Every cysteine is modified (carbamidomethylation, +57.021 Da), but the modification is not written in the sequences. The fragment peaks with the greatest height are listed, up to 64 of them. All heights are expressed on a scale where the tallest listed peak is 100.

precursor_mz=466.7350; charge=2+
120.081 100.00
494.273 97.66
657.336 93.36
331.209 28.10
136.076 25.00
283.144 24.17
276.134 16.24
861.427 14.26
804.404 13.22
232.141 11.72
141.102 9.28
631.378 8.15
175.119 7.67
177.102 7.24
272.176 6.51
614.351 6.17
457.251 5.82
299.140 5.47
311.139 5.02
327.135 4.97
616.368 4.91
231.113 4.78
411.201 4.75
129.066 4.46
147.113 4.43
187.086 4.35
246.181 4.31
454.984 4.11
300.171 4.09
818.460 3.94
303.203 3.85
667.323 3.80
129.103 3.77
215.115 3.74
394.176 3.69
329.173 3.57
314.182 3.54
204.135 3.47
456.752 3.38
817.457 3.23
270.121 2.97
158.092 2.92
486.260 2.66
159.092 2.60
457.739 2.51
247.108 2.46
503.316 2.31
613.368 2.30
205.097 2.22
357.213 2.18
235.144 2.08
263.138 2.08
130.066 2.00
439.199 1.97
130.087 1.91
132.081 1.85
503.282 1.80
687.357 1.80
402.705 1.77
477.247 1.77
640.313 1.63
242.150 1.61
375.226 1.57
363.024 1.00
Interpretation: AGFYYVGR
Match confidence: 99%
Modifications: none
Theoretical neutral mass: 931.4552 Da
Residues the ladder does not order: none
Matched peaks:
  120.081 imm(F)
  494.273 y(4)
  657.336 y(5)
  331.209 y(3)
  136.076 imm(Y)
  283.144 internal FY-CO
  276.134 b(3)
  861.427 y(7)
  804.404 y(6)
  232.141 y(2)
  175.119 y(1)
  177.102 internal GF-CO
  299.140 internal YY-CO
  311.139 internal FY
  327.135 internal YY
  411.201 a(4)
  129.066 b(2)
  215.115 y(2)-NH3
  329.173 y(5)++
  314.182 y(3)-NH3
  158.092 y(1)-NH3
  205.097 internal GF
  235.144 internal YV-CO
  263.138 internal YV
  439.199 b(4)
  402.705 y(6)++
  477.247 y(4)-NH3
  640.313 y(5)-NH3

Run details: The sample was prepared from Homo sapiens. Fragmentation by HCD.